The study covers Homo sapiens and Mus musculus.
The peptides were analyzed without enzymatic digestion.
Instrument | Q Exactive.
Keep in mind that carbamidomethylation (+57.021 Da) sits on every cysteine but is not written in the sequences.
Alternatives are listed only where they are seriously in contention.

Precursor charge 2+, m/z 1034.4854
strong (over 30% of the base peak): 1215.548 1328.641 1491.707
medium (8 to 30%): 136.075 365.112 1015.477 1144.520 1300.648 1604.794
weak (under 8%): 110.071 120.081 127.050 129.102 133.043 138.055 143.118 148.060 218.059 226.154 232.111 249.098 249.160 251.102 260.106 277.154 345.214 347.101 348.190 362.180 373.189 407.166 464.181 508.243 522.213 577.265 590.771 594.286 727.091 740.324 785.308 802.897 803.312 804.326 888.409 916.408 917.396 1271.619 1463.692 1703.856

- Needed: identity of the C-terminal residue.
  Residue: glutamate (E).

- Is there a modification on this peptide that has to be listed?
  Yes, this peptide has cyclisation to pyroglutamate on the N-terminus.

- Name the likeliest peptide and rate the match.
  (pyro)-QHLCGSHLVEALYLVCGE
Posterior probability: 99%

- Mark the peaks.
  y1 at 148.06 | y3 at 365.11 | y4 at 464.18 | y5 at 577.27 | y6 at 740.32 | b2 at 249.10 | b3 at 362.18 | b4 at 522.21 | b8 at 916.41 | b9 at 1015.48 | b9++ at 508.24 | b10 at 1144.52 | b11 at 1215.55 | b12 at 1328.64 | b13 at 1491.71 | b14 at 1604.79 | b14++ at 802.90 | b15 at 1703.86 | y3-H2O at 347.10 | b7-H2O at 785.31 | a8 at 888.41 | a12 at 1300.65 | int(CG) at 218.06 | int(VC-CO) at 232.11 | int(LY-CO) at 249.16 | int(VC) at 260.11 | int(LY) at 277.15 | int(ALY) at 348.19 | int(LVC) at 373.19 | imm H at 110.07 | imm C(cam) at 133.04 | imm Y at 136.08

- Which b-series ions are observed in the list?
  b2, b3, b4, b8, b9, b10, b11, b12, b13, b14 and b15.

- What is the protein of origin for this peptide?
  Insulin, isoform 2 (INS-IGF2, F8WCM5, Homo sapiens), residues 28 to 45; the same sequence is also encoded elsewhere (other genes: 2).